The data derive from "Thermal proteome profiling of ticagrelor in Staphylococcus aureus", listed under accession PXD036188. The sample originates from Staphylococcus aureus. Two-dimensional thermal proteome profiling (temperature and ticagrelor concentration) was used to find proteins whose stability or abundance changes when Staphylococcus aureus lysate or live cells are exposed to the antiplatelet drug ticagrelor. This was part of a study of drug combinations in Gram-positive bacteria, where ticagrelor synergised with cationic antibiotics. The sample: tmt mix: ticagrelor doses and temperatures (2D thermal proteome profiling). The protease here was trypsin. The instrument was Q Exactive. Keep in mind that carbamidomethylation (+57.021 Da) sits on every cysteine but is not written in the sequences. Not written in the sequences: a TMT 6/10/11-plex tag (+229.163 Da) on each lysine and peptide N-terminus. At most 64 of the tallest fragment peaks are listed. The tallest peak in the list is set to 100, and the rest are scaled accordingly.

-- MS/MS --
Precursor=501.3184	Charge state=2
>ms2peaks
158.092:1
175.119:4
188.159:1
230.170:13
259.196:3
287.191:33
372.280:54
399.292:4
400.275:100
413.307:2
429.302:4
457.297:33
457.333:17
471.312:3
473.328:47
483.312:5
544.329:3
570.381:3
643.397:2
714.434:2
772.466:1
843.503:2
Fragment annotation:
400.275	b_2+
372.280	a_2+
287.191	b_1+
230.170	tag ion
175.119	y_1+
259.196	a_1+
570.381	b_4+
471.312	b_3+
158.092	y_1-NH3+
Proposed peptide: GIAVLGSR
Match probability: 80%
Other contenders: VQSVALR (15%)
Measured neutral mass: 1000.622 Da